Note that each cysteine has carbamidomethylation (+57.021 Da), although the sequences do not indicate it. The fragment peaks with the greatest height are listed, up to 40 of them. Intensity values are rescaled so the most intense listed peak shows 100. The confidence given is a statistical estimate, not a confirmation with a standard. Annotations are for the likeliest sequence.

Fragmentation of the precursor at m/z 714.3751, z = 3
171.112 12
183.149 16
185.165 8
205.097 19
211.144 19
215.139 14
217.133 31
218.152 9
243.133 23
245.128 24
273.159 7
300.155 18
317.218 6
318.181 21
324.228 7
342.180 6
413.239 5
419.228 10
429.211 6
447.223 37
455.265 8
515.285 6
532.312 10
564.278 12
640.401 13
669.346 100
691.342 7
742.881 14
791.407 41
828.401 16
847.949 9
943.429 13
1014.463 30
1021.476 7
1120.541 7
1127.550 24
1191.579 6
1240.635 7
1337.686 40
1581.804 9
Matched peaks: int GI 171.11 | int IP-CO 183.15 | b(2) 205.10 | int IP 211.14 | int IE-CO 215.14 | int PF-CO 217.13 | y(2) 218.15 | int IE 243.13 | int PF 245.13 | int GIE 300.16 | y(3) 317.22 | b(3) 318.18 | int PII 324.23 | int PFP 342.18 | int GIEI 413.24 | a(4) 419.23 | b(4)-H2O 429.21 | b(4) 447.22 | int IPFP 455.27 | y(10) 2+ 564.28 | y(12) 2+ 669.35 | y(6) 691.34 | y(13) 2+ 742.88 | y(14) 2+ 791.41 | y(7) 828.40 | y(15) 2+ 847.95 | y(8) 943.43 | y(9) 1014.46 | y(10) 1127.55 | y(11) 1240.64 | y(12) 1337.69 | y(14) 1581.80
Best hit: FGIEIPFPIIADHNMEVAK [confident, 99%]
Explained intensity: 91%
Cleavages seen: 14 of 18
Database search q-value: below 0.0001
From protein: Peroxiredoxin (aq_858, O67024)
Species: Aquifex aeolicus
Residues the ladder does not order: F1-G2, N14-E16, A18-K19

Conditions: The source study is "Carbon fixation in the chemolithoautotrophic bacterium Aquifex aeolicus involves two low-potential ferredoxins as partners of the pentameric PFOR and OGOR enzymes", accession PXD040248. The biological source of the sample is Aquifex aeolicus. Experimental condition: strain: VF5; material: cells; medium: SME mineral medium with thiosulfate under H2/CO2; time: late exponential phase; extract: total protein extract (5% SDS), S-Trap digestion. Protease used: trypsin. Spectra from Q Exactive, fragmentation method HCD.